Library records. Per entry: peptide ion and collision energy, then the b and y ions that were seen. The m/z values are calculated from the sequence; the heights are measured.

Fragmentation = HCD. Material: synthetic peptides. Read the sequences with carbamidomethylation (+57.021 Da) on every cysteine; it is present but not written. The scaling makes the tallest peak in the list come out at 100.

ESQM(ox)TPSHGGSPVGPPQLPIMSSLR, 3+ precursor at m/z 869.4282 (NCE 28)
* MZ 175.119 INT 10 <y_1>
* MZ 402.226 INT 11 <y_7²⁺>
* MZ 558.225 INT 4 <b_11²⁺>
* MZ 571.324 INT 6 <y_10²⁺>
* MZ 593.308 INT 6 <y_5>
* MZ 619.850 INT 100 <y_11²⁺>
* MZ 648.361 INT 29 <y_12²⁺>
* MZ 656.285 INT 4 <b_13²⁺>
* MZ 684.796 INT 5 <b_14²⁺>
* MZ 706.392 INT 11 <y_6>
* MZ 733.322 INT 4 <b_15²⁺>
* MZ 746.421 INT 19 <y_14²⁺>
* MZ 803.444 INT 89 <y_7>
* MZ 902.420 INT 11 <b_18²⁺>
* MZ 915.488 INT 9 <y_18²⁺>
* MZ 916.528 INT 14 <y_8>
* MZ 1007.531 INT 10 <y_20²⁺>
* MZ 1058.054 INT 7 <y_21²⁺>
* MZ 1115.442 INT 11 <b_11>
* MZ 1131.572 INT 6 <y_22²⁺>
* MZ 1141.640 INT 39 <y_10>
* MZ 1238.693 INT 15 <y_11>
* MZ 1295.714 INT 14 <y_12>
* MZ 1311.563 INT 19 <b_13>
* MZ 1368.585 INT 21 <b_14>

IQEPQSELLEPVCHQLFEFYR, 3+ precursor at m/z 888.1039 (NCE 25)
* MZ 175.119 INT 5 <y_1>
* MZ 242.150 INT 100 <b_2>
* MZ 371.193 INT 75 <b_3>
* MZ 748.361 INT 23 <y_11²⁺>
* MZ 812.882 INT 10 <y_12²⁺>
* MZ 869.424 INT 8 <y_13²⁺>
* MZ 874.446 INT 8 <y_6>
* MZ 925.967 INT 12 <y_14²⁺>
* MZ 1034.004 INT 11 <y_16²⁺>
* MZ 1146.560 INT 69 <y_18²⁺>
* MZ 1211.081 INT 26 <y_19²⁺>
* MZ 1495.715 INT 13 <y_11>

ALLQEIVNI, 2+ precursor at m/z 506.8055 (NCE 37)
* MZ 132.102 INT 94 <y_1>
* MZ 185.128 INT 100 <b_2>
* MZ 246.145 INT 94 <y_2>
* MZ 298.213 INT 25 <b_3>
* MZ 426.271 INT 30 <b_4>
* MZ 555.314 INT 88 <b_5>

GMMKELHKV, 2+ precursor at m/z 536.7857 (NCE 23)
* MZ 246.181 INT 25 <y_2>
* MZ 383.240 INT 6 <y_3>
* MZ 442.755 INT 14 <y_7²⁺>
* MZ 478.246 INT 100 <b_8²⁺>
* MZ 625.367 INT 7 <y_5>
* MZ 753.462 INT 11 <y_6>
* MZ 827.390 INT 20 <b_7>
* MZ 884.502 INT 11 <y_7>

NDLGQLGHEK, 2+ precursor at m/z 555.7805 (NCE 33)
* MZ 147.113 INT 28 <y_1>
* MZ 230.077 INT 85 <b_2>
* MZ 276.155 INT 9 <y_2>
* MZ 343.161 INT 29 <b_3>
* MZ 384.704 INT 4 <y_7²⁺>
* MZ 400.183 INT 7 <b_4>
* MZ 413.214 INT 13 <y_3>
* MZ 441.246 INT 18 <y_8²⁺>
* MZ 470.236 INT 32 <y_4>
* MZ 498.759 INT 11 <y_9²⁺>
* MZ 528.241 INT 9 <b_5>
* MZ 583.320 INT 29 <y_5>
* MZ 711.378 INT 10 <y_6>
* MZ 768.400 INT 100 <y_7>
* MZ 835.406 INT 4 <b_8>
* MZ 881.484 INT 39 <y_8>
* MZ 964.448 INT 5 <b_9>
* MZ 996.511 INT 8 <y_9>

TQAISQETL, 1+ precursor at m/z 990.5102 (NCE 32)
* MZ 132.102 INT 3 <y_1>
* MZ 230.114 INT 57 <b_2>
* MZ 233.150 INT 5 <y_2>
* MZ 301.151 INT 100 <b_3>
* MZ 362.192 INT 3 <y_3>
* MZ 414.235 INT 9 <b_4>
* MZ 501.267 INT 4 <b_5>
* MZ 577.283 INT 2 <y_5>
* MZ 690.367 INT 1 <y_6>
* MZ 758.368 INT 3 <b_7>

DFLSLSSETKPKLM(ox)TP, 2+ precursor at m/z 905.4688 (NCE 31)
* MZ 116.071 INT 11 <y_1>
* MZ 217.118 INT 21 <y_2>
* MZ 263.103 INT 100 <b_2>
* MZ 376.187 INT 49 <b_3>
* MZ 463.219 INT 42 <b_4>
* MZ 702.385 INT 39 <y_6>
* MZ 774.421 INT 17 <y_14²⁺>
* MZ 931.528 INT 22 <y_8>
* MZ 1147.603 INT 30 <y_10>
* MZ 1234.635 INT 29 <y_11>

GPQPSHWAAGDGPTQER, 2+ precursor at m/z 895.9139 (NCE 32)
* MZ 155.081 INT 26 <b_2>
* MZ 175.119 INT 9 <y_1>
* MZ 283.140 INT 9 <b_3>
* MZ 604.284 INT 15 <b_6>
* MZ 662.805 INT 16 <y_12²⁺>
* MZ 687.342 INT 100 <y_6>
* MZ 706.321 INT 5 <y_13²⁺>
* MZ 754.847 INT 61 <y_14²⁺>
* MZ 790.363 INT 17 <b_7>
* MZ 859.390 INT 20 <y_8>
* MZ 861.400 INT 9 <b_8>
* MZ 867.403 INT 10 <y_16²⁺>
* MZ 930.428 INT 30 <y_9>
* MZ 932.437 INT 9 <b_9>
* MZ 1001.465 INT 63 <y_10>
* MZ 1104.486 INT 18 <b_11>
* MZ 1187.544 INT 57 <y_11>
* MZ 1324.603 INT 14 <y_12>
* MZ 1411.635 INT 14 <y_13>
* MZ 1508.688 INT 52 <y_14>
* MZ 1616.709 INT 5 <b_16>

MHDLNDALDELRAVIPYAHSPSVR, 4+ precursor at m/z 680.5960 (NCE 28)
* MZ 175.119 INT 14 <y_1>
* MZ 269.107 INT 100 <b_2>
* MZ 341.685 INT 37 <y_6²⁺>
* MZ 377.204 INT 13 <y_7²⁺>
* MZ 384.134 INT 28 <b_3>
* MZ 458.272 INT 50 <y_4>
* MZ 458.735 INT 3 <y_8²⁺>
* MZ 497.218 INT 9 <b_4>
* MZ 507.262 INT 50 <y_9²⁺>
* MZ 522.635 INT 11 <y_14³⁺>
* MZ 545.304 INT 55 <y_5>
* MZ 563.804 INT 6 <y_10²⁺>
* MZ 565.649 INT 15 <y_15³⁺>
* MZ 569.622 INT 2 <b_15³⁺>
* MZ 603.992 INT 2 <y_16³⁺>
* MZ 611.261 INT 6 <b_5>
* MZ 613.338 INT 2 <y_11²⁺>
* MZ 665.365 INT 12 <y_18³⁺>
* MZ 680.007 INT 2 <b_18³⁺>
* MZ 682.363 INT 36 <y_6>
* MZ 703.708 INT 10 <y_19³⁺>
* MZ 725.693 INT 16 <b_19³⁺>
* MZ 726.288 INT 6 <b_6>
* MZ 741.722 INT 19 <y_20³⁺>
* MZ 747.854 INT 8 <b_13²⁺>
* MZ 753.400 INT 15 <y_7>
* MZ 754.704 INT 22 <b_20³⁺>
* MZ 779.417 INT 22 <y_21³⁺>
* MZ 783.449 INT 4 <y_14²⁺>
* MZ 797.325 INT 2 <b_7>
* MZ 797.388 INT 27 <b_14²⁺>
* MZ 816.065 INT 2 <b_22³⁺>
* MZ 817.759 INT 79 <y_22³⁺>
* MZ 847.970 INT 4 <y_15²⁺>
* MZ 849.088 INT 2 <b_23³⁺>
* MZ 853.930 INT 49 <b_15²⁺>
* MZ 863.445 INT 20 <y_23³⁺>
* MZ 902.457 INT 7 <b_16²⁺>
* MZ 905.484 INT 8 <y_16²⁺>
* MZ 910.409 INT 2 <b_8>
* MZ 916.464 INT 7 <y_8>
* MZ 962.026 INT 5 <y_17²⁺>
* MZ 983.988 INT 7 <b_17²⁺>
* MZ 997.545 INT 5 <y_18²⁺>
* MZ 1013.516 INT 27 <y_9>
* MZ 1019.507 INT 15 <b_18²⁺>
* MZ 1025.436 INT 5 <b_9>
* MZ 1055.058 INT 6 <y_19²⁺>
* MZ 1088.036 INT 3 <b_19²⁺>
* MZ 1112.079 INT 6 <y_20²⁺>
* MZ 1126.600 INT 3 <y_10>
* MZ 1154.478 INT 2 <b_10>

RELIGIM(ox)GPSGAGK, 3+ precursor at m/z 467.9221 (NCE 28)
* MZ 147.113 INT 6 <y_1>
* MZ 204.134 INT 5 <y_2>
* MZ 256.663 INT 1 <b_4²⁺>
* MZ 258.642 INT 8 <y_6²⁺>
* MZ 275.171 INT 2 <y_3>
* MZ 285.174 INT 3 <b_5²⁺>
* MZ 286.151 INT 1 <b_2>
* MZ 287.153 INT 3 <y_7²⁺>
* MZ 332.193 INT 7 <y_4>
* MZ 341.716 INT 3 <b_6²⁺>
* MZ 360.671 INT 16 <y_8²⁺>
* MZ 399.235 INT 10 <b_3>
* MZ 415.234 INT 5 <b_7²⁺>
* MZ 417.213 INT 3 <y_9²⁺>
* MZ 419.225 INT 8 <y_5>
* MZ 443.744 INT 1 <b_8²⁺>
* MZ 445.724 INT 1 <y_10²⁺>
* MZ 492.271 INT 3 <b_9²⁺>
* MZ 512.319 INT 15 <b_4>
* MZ 516.278 INT 23 <y_6>
* MZ 535.787 INT 1 <b_10²⁺>
* MZ 569.341 INT 100 <b_5>
* MZ 573.299 INT 77 <y_7>
* MZ 628.327 INT 1 <b_13²⁺>
* MZ 682.425 INT 66 <b_6>
* MZ 720.334 INT 35 <y_8>
* MZ 829.460 INT 4 <b_7>
* MZ 833.419 INT 1 <y_9>
* MZ 886.482 INT 2 <b_8>
* MZ 890.440 INT 2 <y_10>
* MZ 983.534 INT 1 <b_9>

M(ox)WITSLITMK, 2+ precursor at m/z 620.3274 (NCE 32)
* MZ 147.113 INT 18 <y_1>
* MZ 278.153 INT 15 <y_2>
* MZ 334.122 INT 50 <b_2>
* MZ 379.201 INT 40 <y_3>
* MZ 447.206 INT 41 <b_3>
* MZ 492.285 INT 15 <y_4>
* MZ 548.254 INT 2 <b_4>
* MZ 605.369 INT 9 <y_5>
* MZ 692.401 INT 26 <y_6>
* MZ 793.449 INT 100 <y_7>
* MZ 906.533 INT 84 <y_8>
* MZ 1092.612 INT 15 <y_9>